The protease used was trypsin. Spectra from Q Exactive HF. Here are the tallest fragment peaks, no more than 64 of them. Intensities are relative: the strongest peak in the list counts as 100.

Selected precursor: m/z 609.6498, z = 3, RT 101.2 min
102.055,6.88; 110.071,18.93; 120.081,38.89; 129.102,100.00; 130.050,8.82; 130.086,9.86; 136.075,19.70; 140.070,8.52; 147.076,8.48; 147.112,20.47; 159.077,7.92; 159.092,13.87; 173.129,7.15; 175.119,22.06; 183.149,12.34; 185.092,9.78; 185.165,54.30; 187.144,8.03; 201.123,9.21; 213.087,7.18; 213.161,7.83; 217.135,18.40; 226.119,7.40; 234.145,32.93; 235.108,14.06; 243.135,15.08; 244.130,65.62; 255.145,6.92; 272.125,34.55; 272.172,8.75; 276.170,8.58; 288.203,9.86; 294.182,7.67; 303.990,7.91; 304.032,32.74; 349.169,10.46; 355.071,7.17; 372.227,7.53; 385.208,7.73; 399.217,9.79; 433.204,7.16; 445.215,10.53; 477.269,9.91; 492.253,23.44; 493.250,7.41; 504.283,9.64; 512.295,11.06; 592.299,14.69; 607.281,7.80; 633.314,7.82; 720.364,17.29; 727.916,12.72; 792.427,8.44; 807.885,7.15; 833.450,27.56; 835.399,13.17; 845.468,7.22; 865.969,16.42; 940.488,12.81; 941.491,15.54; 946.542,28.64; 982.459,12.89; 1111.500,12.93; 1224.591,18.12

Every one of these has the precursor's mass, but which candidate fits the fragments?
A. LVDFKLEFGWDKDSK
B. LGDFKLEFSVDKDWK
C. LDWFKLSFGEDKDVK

The answer is A.

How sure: very strong, 99%
Peaks accounted for: E immonium = 102.055; F immonium = 120.081; y1-18 = 129.102; y1-17 = 130.086; y1 = 147.112; W immonium = 159.092; a2 = 185.165; b2 = 213.161; y2 = 234.145; y3 = 349.169; y4 = 477.269; int DFKL = 504.283; y5 = 592.299; y13(2+) = 807.885; y7 = 835.399; b7 = 845.468; y8 = 982.459; y9 = 1111.500; y10 = 1224.591